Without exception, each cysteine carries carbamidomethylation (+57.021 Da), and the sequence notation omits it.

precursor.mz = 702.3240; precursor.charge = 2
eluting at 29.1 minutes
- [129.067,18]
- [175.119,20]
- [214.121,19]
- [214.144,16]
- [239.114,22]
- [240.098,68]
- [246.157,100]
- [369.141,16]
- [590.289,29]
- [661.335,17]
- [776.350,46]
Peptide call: QQEELDAAASDAR
Conf.: probable, 90%
Alternative assignments: none in contention
Theoretical neutral mass: 1402.6325 Da | Precursor mass error: +0.7 ppm | Explained intensity: 86% | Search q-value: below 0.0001 | From protein: Peptide chain release factor 1 (prfA, A0ACD4B258) | Protein positions: 281-293 | Precursor neutral mass: 1402.633 Da | Residues the ladder does not order: Q1-L5, A8-D11
Fragment ions:
- 175.119: y(1)
- 239.114: b(2)-H2O
- 240.098: b(2)-NH3
- 246.157: y(2)
- 369.141: b(3)-NH3
- 590.289: y(6)
- 661.335: y(7)
- 776.350: y(8)

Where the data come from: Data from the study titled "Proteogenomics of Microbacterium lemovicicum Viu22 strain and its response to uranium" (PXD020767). The sample material stems from Microbacterium sp. LEw-1055. The sample: strain: Viu22. The proteins underwent trypsin digestion. MS used: Q Exactive HF.